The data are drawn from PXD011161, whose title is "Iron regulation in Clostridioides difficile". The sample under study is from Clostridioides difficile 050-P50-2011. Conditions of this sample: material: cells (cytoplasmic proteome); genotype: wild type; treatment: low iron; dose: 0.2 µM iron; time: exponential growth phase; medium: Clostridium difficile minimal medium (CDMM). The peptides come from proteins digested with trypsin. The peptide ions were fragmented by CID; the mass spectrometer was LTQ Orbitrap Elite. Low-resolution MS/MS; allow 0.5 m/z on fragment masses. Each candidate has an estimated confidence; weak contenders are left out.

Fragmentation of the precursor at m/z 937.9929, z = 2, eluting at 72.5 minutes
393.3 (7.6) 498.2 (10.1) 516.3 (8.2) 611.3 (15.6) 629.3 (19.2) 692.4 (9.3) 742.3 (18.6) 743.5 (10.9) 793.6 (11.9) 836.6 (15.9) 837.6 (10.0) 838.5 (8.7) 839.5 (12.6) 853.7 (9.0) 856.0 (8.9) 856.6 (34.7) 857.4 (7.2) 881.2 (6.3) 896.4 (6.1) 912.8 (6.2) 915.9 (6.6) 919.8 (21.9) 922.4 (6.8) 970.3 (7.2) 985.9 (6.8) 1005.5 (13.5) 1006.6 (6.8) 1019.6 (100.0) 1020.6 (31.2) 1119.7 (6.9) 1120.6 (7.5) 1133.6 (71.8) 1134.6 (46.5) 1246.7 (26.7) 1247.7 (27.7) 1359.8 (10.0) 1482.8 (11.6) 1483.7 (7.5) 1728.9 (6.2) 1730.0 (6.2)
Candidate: ISAEDIINPETGE[Methyl]VFVK - 0.80; alternatively something unlisted - 0.20
Observed mass: 1873.971 Da
Matched peaks:
m/z 393.3: y3
m/z 692.4: y6
m/z 793.6: y7
m/z 922.4: y8
m/z 1019.6: y9
m/z 1133.6: y10
m/z 1246.7: y11
m/z 1359.8: y12
m/z 516.3: b5
m/z 629.3: b6
m/z 742.3: b7
m/z 856.6: b8
m/z 1482.8: b14
m/z 1728.9: b16
m/z 498.2: b5-H2O
m/z 611.3: b6-H2O
m/z 839.5: b8-NH3
m/z 743.5: b7+i
m/z 857.4: b8+i
m/z 1020.6: y9+i
m/z 1134.6: y10+i
m/z 1483.7: b14+i
m/z 1730.0: b16+i